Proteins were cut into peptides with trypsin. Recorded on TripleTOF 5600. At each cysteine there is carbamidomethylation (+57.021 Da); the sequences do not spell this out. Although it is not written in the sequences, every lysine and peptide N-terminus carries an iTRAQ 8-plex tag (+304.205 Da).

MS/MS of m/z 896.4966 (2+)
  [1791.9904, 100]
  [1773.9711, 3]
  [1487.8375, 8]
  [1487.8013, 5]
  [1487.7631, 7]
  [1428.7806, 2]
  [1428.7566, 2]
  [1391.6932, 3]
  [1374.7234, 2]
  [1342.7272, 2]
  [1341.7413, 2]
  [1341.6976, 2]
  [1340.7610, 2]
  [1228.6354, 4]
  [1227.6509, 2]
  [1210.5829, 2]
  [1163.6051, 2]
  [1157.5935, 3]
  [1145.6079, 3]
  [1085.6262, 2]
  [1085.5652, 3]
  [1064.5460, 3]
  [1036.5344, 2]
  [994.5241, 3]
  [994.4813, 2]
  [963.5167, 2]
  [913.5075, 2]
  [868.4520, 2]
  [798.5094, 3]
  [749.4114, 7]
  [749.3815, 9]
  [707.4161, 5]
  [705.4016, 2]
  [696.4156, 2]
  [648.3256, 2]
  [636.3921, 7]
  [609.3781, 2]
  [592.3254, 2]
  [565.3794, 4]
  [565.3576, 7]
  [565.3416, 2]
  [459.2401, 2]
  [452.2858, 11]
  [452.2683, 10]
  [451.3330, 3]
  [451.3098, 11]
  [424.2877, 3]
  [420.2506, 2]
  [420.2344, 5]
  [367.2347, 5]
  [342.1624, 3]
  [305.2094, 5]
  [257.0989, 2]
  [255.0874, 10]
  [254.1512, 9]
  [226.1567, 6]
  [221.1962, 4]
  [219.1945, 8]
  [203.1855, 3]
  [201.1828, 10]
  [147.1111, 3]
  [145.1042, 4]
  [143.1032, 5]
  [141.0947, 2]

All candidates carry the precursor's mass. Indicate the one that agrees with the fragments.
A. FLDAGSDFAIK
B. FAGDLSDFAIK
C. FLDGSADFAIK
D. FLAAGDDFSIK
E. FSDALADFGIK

Selected: D, FLAAGDDFSIK. Matches among the b and y ions: 8 for A, 6 for B, 8 for C, 11 for D and 5 for E.

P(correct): 0.99
Labelled peaks:
mz,ion
451.3098,y1
452.2858,b1
636.3921,b3
565.3576,b2
1228.6354,b9
424.2877,a1
994.5241,b7
1085.5652,y7
798.5094,y4
1210.5829,b9-H2O
1340.7610,y10
1227.6509,y9
1341.6976,b10